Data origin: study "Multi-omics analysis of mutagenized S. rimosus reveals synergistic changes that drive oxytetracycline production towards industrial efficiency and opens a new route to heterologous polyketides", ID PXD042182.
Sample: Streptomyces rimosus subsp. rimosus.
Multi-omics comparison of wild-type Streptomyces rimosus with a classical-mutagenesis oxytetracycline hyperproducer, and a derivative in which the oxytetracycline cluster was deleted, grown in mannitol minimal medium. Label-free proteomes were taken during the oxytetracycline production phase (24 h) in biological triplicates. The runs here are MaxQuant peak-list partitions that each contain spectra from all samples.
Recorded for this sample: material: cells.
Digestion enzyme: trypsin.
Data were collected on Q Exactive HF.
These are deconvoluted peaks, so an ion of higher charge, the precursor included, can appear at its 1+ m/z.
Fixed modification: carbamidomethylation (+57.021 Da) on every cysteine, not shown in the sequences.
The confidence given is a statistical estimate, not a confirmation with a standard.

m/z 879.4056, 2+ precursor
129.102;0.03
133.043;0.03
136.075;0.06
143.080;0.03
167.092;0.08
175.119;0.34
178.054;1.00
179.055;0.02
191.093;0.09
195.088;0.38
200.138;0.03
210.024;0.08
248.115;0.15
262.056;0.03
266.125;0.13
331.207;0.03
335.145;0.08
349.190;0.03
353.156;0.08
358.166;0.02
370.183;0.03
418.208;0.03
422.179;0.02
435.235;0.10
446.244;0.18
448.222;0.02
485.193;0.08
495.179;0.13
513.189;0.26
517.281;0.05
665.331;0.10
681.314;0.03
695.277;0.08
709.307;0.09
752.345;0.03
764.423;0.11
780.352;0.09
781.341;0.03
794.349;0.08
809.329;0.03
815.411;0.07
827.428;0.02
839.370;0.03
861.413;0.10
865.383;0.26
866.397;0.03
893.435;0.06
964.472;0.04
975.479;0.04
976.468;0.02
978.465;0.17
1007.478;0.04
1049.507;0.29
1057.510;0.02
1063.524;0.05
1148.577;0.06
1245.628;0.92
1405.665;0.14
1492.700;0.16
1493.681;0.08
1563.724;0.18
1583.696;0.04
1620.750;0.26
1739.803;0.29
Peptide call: HGASCPVAIAVSCSADR
Posterior probability: 0.99
Mods: only the fixed ones
Molecular formula: C70H116N24O25S2
Theoretical neutral mass: 1756.7985 Da
Precursor error: -1.0 ppm
Explained intensity: 62%
Order not fixed by the main ion series: S12-C13, S14-D16
What each peak is:
- 133.04: immonium C(cam)
- 167.09: a2
- 175.12: y1
- 195.09: b2
- 248.12: b3-H2O
- 266.13: b3
- 335.15: b4-H2O
- 353.16: b4
- 448.22: y4
- 485.19: a5
- 495.18: b5-H2O
- 513.19: b5
- 681.31: a7
- 695.28: y6
- 709.31: b7
- 780.35: b8
- 794.35: y7
- 865.38: y8
- 893.44: b9
- 964.47: b10
- 978.47: y9
- 1049.51: y10
- 1063.52: b11
- 1148.58: y11
- 1245.63: y12
- 1405.67: y13
- 1492.70: y14
- 1563.72: y15
- 1583.70: b16
- 1620.75: y16